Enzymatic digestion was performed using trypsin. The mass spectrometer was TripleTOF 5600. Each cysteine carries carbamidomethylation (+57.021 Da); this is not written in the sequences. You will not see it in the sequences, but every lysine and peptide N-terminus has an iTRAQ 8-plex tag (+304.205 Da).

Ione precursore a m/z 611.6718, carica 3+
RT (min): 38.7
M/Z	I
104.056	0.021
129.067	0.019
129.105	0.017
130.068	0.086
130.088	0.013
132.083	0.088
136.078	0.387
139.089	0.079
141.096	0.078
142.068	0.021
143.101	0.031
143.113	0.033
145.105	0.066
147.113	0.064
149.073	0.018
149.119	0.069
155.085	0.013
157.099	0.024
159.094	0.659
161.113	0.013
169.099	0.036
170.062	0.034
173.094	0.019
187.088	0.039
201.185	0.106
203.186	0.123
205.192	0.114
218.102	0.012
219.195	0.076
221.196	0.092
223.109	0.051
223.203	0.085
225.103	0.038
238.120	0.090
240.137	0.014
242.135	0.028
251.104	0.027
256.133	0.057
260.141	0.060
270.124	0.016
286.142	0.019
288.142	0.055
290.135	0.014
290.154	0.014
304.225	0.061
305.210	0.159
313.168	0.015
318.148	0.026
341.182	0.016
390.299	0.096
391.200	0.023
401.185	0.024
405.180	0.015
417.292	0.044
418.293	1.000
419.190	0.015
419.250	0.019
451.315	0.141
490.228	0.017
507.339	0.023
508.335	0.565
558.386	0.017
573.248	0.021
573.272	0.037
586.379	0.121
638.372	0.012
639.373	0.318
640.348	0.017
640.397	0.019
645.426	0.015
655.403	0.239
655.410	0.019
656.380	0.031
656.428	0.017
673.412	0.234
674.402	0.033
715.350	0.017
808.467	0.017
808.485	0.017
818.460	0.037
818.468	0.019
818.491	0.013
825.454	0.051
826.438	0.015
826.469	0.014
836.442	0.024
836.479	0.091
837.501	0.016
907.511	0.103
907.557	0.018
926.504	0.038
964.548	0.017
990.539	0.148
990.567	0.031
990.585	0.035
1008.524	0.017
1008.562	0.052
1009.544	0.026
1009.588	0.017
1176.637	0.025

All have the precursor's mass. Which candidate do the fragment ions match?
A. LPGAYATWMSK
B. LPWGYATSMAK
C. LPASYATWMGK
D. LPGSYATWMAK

C - LPASYATWMGK.

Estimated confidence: 99%
Ion assignments:
m/z 451.32: y1
m/z 508.34: y2
m/z 639.37: y3
m/z 825.45: y4
m/z 926.50: y5
m/z 418.29: b1
m/z 586.38: b3
m/z 673.41: b4
m/z 836.48: b5
m/z 907.51: b6
m/z 1008.56: b7
m/z 655.41: b4-H2O
m/z 818.47: b5-H2O
m/z 990.54: b7-H2O
m/z 1176.64: b8-H2O
m/z 390.30: a1
m/z 558.39: a3
m/z 808.49: a5
m/z 419.19: int(PASY)
m/z 490.23: int(PASYA)
m/z 136.08: imm Y
m/z 159.09: imm W
m/z 305.21: whole tag